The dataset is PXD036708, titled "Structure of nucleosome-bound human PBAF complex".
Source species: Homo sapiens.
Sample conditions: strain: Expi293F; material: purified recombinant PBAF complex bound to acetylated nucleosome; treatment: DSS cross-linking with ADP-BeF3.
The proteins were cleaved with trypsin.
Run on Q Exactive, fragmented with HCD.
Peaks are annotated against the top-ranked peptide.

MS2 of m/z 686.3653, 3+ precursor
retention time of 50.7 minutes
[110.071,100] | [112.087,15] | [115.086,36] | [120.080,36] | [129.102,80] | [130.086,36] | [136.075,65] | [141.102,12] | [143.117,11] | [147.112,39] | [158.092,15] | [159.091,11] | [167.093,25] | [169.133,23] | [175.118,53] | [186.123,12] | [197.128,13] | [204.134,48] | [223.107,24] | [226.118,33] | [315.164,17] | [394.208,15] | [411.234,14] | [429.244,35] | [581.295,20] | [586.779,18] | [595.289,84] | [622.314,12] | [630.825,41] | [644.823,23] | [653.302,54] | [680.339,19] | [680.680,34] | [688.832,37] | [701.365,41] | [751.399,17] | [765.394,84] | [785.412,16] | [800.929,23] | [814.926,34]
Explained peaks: y1 +K at 147.112 | y2 +G at 204.134 | y4 +PQ at 429.244 | b5 at 653.302 | b9²⁺ at 595.289 | b10²⁺ +V at 644.823 | b11²⁺ +I at 701.365 | b12²⁺ +Q at 765.394 | b13²⁺ +V at 814.926 | y1-H2O at 129.102 | y1-NH3 at 130.086 | y2-H2O at 186.123 | y3-NH3 at 315.164 | y4-H2O at 411.234 | b9-NH3²⁺ at 586.779 | VP-CO internal at 169.133 | VP internal at 197.128 | PQ internal at 226.118 | imm(H) at 110.071 | imm(R-NH3) at 112.087 | imm(F) at 120.080 | imm(Y) at 136.075
Candidates: {"RAYFDLQTH[+57.0215]VIQVPQGK": "moderate, 70%", "something unlisted": "very low, 30%"}
Precursor neutral mass: 2056.074 Da